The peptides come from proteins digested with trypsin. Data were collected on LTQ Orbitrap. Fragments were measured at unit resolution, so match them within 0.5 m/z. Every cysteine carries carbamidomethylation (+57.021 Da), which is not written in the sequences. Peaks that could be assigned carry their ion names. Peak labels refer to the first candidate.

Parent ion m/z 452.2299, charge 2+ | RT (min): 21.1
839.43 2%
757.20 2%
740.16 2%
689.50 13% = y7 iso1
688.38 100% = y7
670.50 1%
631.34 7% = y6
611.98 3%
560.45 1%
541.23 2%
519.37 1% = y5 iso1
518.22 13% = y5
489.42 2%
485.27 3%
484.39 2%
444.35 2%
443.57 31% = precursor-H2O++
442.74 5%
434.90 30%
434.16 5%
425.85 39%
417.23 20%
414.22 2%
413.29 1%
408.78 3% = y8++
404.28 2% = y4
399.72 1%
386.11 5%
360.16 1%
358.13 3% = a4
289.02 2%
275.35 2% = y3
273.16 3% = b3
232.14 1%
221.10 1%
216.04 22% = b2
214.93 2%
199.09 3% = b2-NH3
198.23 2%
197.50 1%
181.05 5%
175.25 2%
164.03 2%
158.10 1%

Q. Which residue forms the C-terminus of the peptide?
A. That is lysine (K).

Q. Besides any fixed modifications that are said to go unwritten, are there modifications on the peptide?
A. Nope.

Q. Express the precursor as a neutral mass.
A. (m/z − 1.00728) × 2 = 902.445 Da.

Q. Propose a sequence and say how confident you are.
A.
  SQGINEGAK (confidence 99%)

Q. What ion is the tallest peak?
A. m/z 688.38: y7, the last 7 residues (GINEGAK), charge 1+.

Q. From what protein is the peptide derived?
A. Major ampullate spidroin 3C variant 1 (MaSp3C1, A0A8X6USJ2), residues 47 to 55.